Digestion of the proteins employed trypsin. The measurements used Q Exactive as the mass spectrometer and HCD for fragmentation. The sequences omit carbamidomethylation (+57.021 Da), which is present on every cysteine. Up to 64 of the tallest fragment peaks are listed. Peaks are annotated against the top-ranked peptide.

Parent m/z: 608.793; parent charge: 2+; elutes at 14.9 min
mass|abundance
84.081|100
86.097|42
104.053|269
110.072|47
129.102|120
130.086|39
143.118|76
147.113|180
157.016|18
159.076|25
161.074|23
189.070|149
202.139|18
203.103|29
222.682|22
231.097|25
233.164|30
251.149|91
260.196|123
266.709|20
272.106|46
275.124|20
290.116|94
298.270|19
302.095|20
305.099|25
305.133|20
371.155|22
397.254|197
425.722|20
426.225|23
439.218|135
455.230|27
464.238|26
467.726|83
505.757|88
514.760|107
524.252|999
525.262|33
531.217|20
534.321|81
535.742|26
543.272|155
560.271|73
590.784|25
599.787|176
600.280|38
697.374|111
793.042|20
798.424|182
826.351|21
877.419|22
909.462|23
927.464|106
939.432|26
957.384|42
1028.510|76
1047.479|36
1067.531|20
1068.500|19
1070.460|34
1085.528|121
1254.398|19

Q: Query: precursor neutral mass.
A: Neutral mass: 1215.571 Da; formula: (m/z − 1.00728) × 2.

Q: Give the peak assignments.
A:
104.053	immonium M
397.254	y3
798.424	y6
147.113	y1
599.787	p-H2O++
543.272	y9++
189.070	b2
260.196	y2
1085.528	y9
129.102	y1-H2O
697.374	y5
514.760	y8++
927.464	y7
84.081	immonium K-NH3
290.116	b3
251.149	int HL
505.757	y8-H2O++
534.321	y4
1028.510	y8
110.072	immonium H
272.106	b3-H2O
86.097	immonium L/I
957.384	b8
130.086	y1-NH3
600.280	p-NH3++
1070.460	b9
203.103	int TE-CO
455.230	y7-H2O++
464.238	y7++
535.742	b9++
231.097	int TE
159.076	int GT
161.074	a2
909.462	y7-H2O
1067.531	y9-H2O
275.124	int HH
531.217	int ETYH
1068.500	y9-NH3

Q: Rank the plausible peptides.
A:
1) MGTETYHHLK - 0.99

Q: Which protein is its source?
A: Enolase (PSYICH_LOCUS12029, A0A9P0GK15), residues 250 to 259.

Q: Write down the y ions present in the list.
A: y1, y2, y3, y4, y5, y6, y7, y8 and y9.

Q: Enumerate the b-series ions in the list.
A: b2, b3, b8 and b9.